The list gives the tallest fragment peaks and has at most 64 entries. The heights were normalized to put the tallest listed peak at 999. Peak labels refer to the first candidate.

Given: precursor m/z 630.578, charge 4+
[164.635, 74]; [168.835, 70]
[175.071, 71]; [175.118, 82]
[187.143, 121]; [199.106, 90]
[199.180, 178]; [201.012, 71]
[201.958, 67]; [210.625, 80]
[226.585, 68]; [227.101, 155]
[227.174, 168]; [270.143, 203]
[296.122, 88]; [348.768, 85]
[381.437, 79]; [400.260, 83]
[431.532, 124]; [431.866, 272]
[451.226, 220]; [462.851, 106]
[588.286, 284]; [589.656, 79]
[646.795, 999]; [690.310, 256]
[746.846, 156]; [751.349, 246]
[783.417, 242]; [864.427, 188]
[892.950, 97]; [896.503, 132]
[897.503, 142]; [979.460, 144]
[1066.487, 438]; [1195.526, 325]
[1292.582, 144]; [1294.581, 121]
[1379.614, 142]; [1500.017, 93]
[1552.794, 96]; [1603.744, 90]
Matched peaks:
646.80: y10++
1066.49: y8
1195.53: y9
588.29: y4
690.31: y11++
751.35: y5
783.42: b8-H2O
451.23: y3
270.14: b3-H2O
864.43: y6
199.18: int. LL-CO
227.17: int. LL
746.85: y12++
227.10: int. PE
1292.58: y10
979.46: y7
897.50: b9-H2O 13C
1379.61: y11
896.50: b9-H2O
431.53: y10+++
199.11: int. PE-CO
175.12: y1
175.07: b2
First choice: SSLLDALTLLLSPESDLYHFER
Est. probability: 0.99
Molecular formula: C114H179N27O37
Monoisotopic mass: 2518.2955 Da
Share of listed intensity explained: 74%
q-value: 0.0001
Observed mass: 2518.283 Da
Order not shown by the fragments: L3-L10, F20-E21

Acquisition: The protease here was trypsin. Measured on Orbitrap Fusion Lumos (HCD).